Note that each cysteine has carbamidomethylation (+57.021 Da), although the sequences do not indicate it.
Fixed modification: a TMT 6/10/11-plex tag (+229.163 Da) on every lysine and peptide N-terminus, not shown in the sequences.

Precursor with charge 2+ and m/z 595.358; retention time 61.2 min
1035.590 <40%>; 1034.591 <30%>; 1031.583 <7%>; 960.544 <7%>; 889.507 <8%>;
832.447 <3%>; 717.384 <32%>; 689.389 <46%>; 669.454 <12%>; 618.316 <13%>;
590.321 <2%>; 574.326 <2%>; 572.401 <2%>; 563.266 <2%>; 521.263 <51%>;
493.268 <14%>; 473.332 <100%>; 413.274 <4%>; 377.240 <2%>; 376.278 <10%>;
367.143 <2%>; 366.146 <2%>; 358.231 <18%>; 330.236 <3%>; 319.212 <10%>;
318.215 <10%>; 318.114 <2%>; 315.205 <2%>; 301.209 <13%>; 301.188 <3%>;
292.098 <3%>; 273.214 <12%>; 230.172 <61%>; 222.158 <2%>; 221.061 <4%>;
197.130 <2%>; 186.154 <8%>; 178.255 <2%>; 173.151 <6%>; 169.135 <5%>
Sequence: AGM[+31.9898]PVPK [fairly high]
Formula: C47[13C]8H94N10[15N]2O14S
Theoretical neutral mass: 1188.6942 Da
Bond coverage: 6 of 6
Protein match: Succinate--CoA ligase (ADP-forming) (Dhaf_3089, B8G051)
Protein positions: 16-22
Taxon: Desulfitobacterium hafniense
Order not shown by the fragments: none
Annotated peaks: 169.135: int. PV-CO | 197.130: int. PV | 221.061: int. GM[+31.9898] | 230.172: intact tag | 273.214: a_1 | 301.209: b_1 | 318.114: int. GM[+31.9898]P | 330.236: a_2 | 358.231: b_2 | 376.278: y_1 | 473.332: y_2 | 493.268: a_3 | 521.263: b_3 | 572.401: y_3 | 590.321: a_4 | 618.316: b_4 | 669.454: y_4 | 689.389: a_5 | 717.384: b_5 | 889.507: y_6

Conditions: The sample was obtained from Desulfitobacterium hafniense DCB-2. Experimental condition: strain: DCB-2; material: cells; extract: OFF-Gel peptide fraction; fraction: 12. The enzyme used for digestion was trypsin. The spectra come from Orbitrap Fusion Lumos, and fragmentation was by HCD.